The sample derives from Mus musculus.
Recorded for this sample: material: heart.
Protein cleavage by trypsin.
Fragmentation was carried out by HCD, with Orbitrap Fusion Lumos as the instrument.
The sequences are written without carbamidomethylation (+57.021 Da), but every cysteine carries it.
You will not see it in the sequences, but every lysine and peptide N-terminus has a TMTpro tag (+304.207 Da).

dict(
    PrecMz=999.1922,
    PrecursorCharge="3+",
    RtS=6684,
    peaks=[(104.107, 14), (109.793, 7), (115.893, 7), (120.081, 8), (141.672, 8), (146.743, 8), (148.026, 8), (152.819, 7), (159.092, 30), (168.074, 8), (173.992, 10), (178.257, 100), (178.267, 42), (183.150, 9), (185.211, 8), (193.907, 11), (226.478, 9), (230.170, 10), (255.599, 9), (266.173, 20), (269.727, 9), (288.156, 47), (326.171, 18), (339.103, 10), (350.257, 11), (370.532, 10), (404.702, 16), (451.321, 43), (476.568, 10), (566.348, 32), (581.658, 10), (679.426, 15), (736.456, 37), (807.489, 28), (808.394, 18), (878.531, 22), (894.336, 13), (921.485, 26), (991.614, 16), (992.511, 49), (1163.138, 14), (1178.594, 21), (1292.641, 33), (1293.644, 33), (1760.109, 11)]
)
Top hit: QCNTLAWNPLDSNWLAAGLDK (confident)
Formula: C121[13C]14H209N31[15N]4O39S
Explained intensity: 48%
Backbone bonds with an ion: 12 of 20
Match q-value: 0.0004
Source protein: GATOR2 complex protein MIOS (Mios, Q8VE19)
Species: Mus musculus
Matched peaks: 451.32 y1+, 566.35 y2+, 679.43 y3+, 736.46 y4+, 807.49 y5+, 878.53 y6+, 991.61 y7+, 808.39 b4+, 921.49 b5+, 992.51 b6+, 1178.59 b7+, 1292.64 b8+, 326.17 PLD internal, 159.09 immonium W, 1293.64 b8+ iso1